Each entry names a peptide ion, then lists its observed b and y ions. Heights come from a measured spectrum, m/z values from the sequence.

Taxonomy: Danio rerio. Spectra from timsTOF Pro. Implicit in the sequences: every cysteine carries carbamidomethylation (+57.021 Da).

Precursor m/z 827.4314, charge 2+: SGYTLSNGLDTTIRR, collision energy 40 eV
1) (308.124;0.548) b3
2) (409.172;0.714) b4
3) (444.304;0.286) y3
4) (522.256;0.500) b5
5) (609.288;0.333) b6
6) (646.399;1.000) y5
7) (761.426;0.226) y6
8) (893.436;0.119) b9
9) (931.532;0.322) y8
10) (1008.463;0.333) b10
11) (1045.575;0.357) y9
12) (1109.511;0.274) b11
13) (1132.607;0.333) y10

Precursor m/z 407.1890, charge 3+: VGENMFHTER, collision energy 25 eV
1) (286.140;0.219) b3
2) (304.162;0.071) y2
3) (345.172;0.194) y5²⁺
4) (405.209;0.065) y3
5) (467.714;0.587) y7²⁺
6) (532.235;0.303) y8²⁺
7) (542.268;1.000) y4
8) (560.746;0.452) y9²⁺
9) (689.337;0.600) y5
10) (820.377;0.065) y6
11) (934.420;0.181) y7

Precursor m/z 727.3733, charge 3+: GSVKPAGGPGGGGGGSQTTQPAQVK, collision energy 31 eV
1) (246.181;0.030) y2
2) (372.224;0.127) b4
3) (374.240;0.119) y3
4) (376.208;0.086) b9²⁺
5) (386.222;0.177) y7²⁺
6) (404.719;0.127) b10²⁺
7) (433.230;0.146) b11²⁺
8) (436.745;0.122) y8²⁺
9) (445.277;0.127) y4
10) (469.277;0.058) b5
11) (490.251;0.149) b13²⁺
12) (500.775;0.064) y9²⁺
13) (518.762;0.116) b14²⁺
14) (540.314;0.036) b6
15) (542.330;1.000) y5
16) (544.291;0.157) y10²⁺
17) (547.273;0.124) b15²⁺
18) (590.789;0.122) b16²⁺
19) (597.336;0.113) b7
20) (601.312;0.202) y12²⁺
21) (629.823;0.144) y13²⁺
22) (654.357;0.160) b8
23) (654.818;0.171) b17²⁺
24) (658.334;0.113) y14²⁺
25) (670.388;0.116) y6
26) (686.844;0.204) y15²⁺
27) (705.342;0.144) b18²⁺
28) (715.355;0.265) y16²⁺
29) (751.410;0.025) b9
30) (755.866;0.144) b19²⁺
31) (763.882;0.152) y17²⁺
32) (771.436;0.171) y7
33) (808.431;0.168) b10
34) (819.895;0.130) b20²⁺
35) (820.903;0.138) y19²⁺
36) (856.422;0.030) y20²⁺
37) (865.453;0.050) b11
38) (872.484;0.204) y8
39) (904.948;0.105) y21²⁺
40) (922.474;0.163) b12
41) (967.969;0.110) b23²⁺
42) (968.995;0.180) y22²⁺
43) (979.496;0.146) b13
44) (1000.542;0.119) y9
45) (1017.504;0.039) b24²⁺
46) (1018.530;0.141) y23²⁺
47) (1036.517;0.039) b14
48) (1087.574;0.110) y10
49) (1093.538;0.033) b15
50) (1144.596;0.028) y11
51) (1180.571;0.066) b16
52) (1201.617;0.149) y12
53) (1308.629;0.028) b17
54) (1315.660;0.069) y14

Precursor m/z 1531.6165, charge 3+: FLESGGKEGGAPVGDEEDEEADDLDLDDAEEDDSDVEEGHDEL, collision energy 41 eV
1) (570.252;0.788) y5
2) (699.294;0.530) y6
3) (828.337;0.136) y7
4) (927.405;0.333) y8
5) (962.458;0.136) b10
6) (1033.495;0.333) b11
7) (1052.453;1.000) b21²⁺
8) (1109.967;0.788) b22²⁺
9) (1130.448;0.303) y20²⁺
10) (1224.022;0.545) b24²⁺
11) (1245.475;0.303) y22²⁺
12) (1532.071;0.727) y27²⁺

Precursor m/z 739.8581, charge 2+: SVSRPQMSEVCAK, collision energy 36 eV
1) (187.108;0.562) b2
2) (218.150;0.404) y2
3) (378.181;0.790) y3
4) (430.241;0.895) b4
5) (477.249;0.772) y4
6) (655.352;0.404) b6
7) (693.324;0.579) y6
8) (786.393;1.000) b7
9) (824.364;0.807) y7
10) (873.425;0.316) b8
11) (952.423;0.562) y8
12) (1002.467;0.404) b9
13) (1049.475;0.614) y9
14) (1101.536;0.175) b10
15) (1292.609;0.368) y11
16) (1332.604;0.158) b12

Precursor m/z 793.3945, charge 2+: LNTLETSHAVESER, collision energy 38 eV
1) (228.134;0.659) b2
2) (329.182;0.647) b3
3) (391.194;0.247) y3
4) (442.266;0.306) b4
5) (520.236;0.659) y4
6) (571.309;0.541) b5
7) (619.305;0.424) y5
8) (672.356;0.400) b6
9) (690.342;1.000) y6
10) (827.401;0.353) y7
11) (896.447;0.153) b8
12) (914.433;0.541) y8
13) (967.484;0.459) b9
14) (1015.480;0.541) y9
15) (1066.553;0.129) b10
16) (1144.523;0.577) y10
17) (1257.607;0.106) y11
18) (1358.655;0.106) y12

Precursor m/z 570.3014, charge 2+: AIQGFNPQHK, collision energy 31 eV
1) (284.172;0.112) y2
2) (313.187;0.472) b3
3) (370.208;0.697) b4
4) (412.230;0.506) y3
5) (509.283;1.000) y4
6) (623.326;0.112) y5
7) (770.394;0.236) y6
8) (827.416;0.449) y7
9) (955.474;0.124) y8

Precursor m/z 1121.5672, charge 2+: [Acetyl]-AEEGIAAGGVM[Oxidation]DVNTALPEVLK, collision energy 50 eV
1) (243.098;0.246) b2
2) (260.197;0.074) y2
3) (359.265;0.069) y3
4) (372.140;0.198) b3
5) (429.162;0.719) b4
6) (488.308;0.065) y4
7) (542.246;0.527) b5
8) (585.361;1.000) y5
9) (613.283;0.559) b6
10) (684.320;0.191) b7
11) (698.445;0.344) y6
12) (741.341;0.128) b8
13) (769.482;0.080) y7
14) (798.363;0.082) b9
15) (870.529;0.059) y8
16) (897.431;0.074) b10
17) (984.572;0.107) y9
18) (1044.467;0.109) b11
19) (1083.641;0.101) y10
20) (1198.668;0.050) y11
21) (1258.562;0.059) b13
22) (1345.703;0.038) y12
23) (1444.772;0.065) y13
24) (1501.793;0.034) y14
25) (1558.815;0.044) y15

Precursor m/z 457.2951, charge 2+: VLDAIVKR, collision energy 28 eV
1) (303.214;0.182) y2
2) (328.187;0.413) b3
3) (402.282;0.350) y3
4) (515.366;0.161) y4
5) (586.404;0.343) y5
6) (701.430;1.000) y6
7) (814.515;0.077) y7

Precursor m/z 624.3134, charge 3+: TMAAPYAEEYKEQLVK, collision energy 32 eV
1) (233.095;0.252) b2
2) (246.181;0.384) y2
3) (304.133;0.232) b3
4) (359.265;0.606) y3
5) (454.266;0.323) y7²⁺
6) (487.324;0.505) y4
7) (616.366;0.556) y5
8) (628.287;0.242) b11²⁺
9) (635.286;0.091) b6
10) (700.359;0.303) y11²⁺
11) (744.461;0.242) y6
12) (748.885;0.596) y12²⁺
13) (784.404;0.545) y13²⁺
14) (819.922;1.000) y14²⁺
15) (835.365;0.101) b8
16) (885.443;0.586) y15²⁺
17) (907.525;0.192) y7
18) (964.408;0.556) b9
19) (1036.567;0.323) y8
20) (1127.471;0.101) b10
21) (1165.610;0.222) y9
22) (1236.647;0.303) y10

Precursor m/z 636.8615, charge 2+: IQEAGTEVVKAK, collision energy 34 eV
1) (242.150;0.188) b2
2) (346.245;0.803) y3
3) (371.193;0.688) b3
4) (445.313;0.312) y4
5) (499.251;0.385) b5
6) (544.382;0.254) y5
7) (673.424;0.287) y6
8) (729.341;0.074) b7
9) (774.472;0.271) y7
10) (828.410;0.172) b8
11) (831.493;0.197) y8
12) (902.531;0.320) y9
13) (1031.573;1.000) y10

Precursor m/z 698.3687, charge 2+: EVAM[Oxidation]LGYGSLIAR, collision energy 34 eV
1) (229.118;0.280) b2
2) (246.156;0.187) y2
3) (300.155;0.233) b3
4) (359.240;0.389) y3
5) (447.191;0.668) b4
6) (472.324;0.399) y4
7) (559.356;0.585) y5
8) (560.275;0.357) b5
9) (616.378;0.964) y6
10) (617.296;0.218) b6
11) (779.441;0.845) y7
12) (780.360;0.140) b7
13) (836.462;0.249) y8
14) (837.381;0.192) b8
15) (924.413;0.181) b9
16) (949.547;1.000) y9
17) (1037.497;0.140) b10
18) (1096.582;0.057) y10
19) (1167.619;0.098) y11

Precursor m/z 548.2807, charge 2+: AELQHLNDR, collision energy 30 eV
1) (201.087;0.693) b2
2) (290.146;0.515) y2
3) (314.171;0.356) b3
4) (404.189;0.505) y3
5) (442.230;0.664) b4
6) (517.273;1.000) y4
7) (579.289;0.515) b5
8) (654.332;0.099) y5
9) (692.373;0.089) b6
10) (782.390;0.951) y6
11) (806.416;0.446) b7
12) (895.474;0.297) y7
13) (921.442;0.426) b8
14) (1024.517;0.089) y8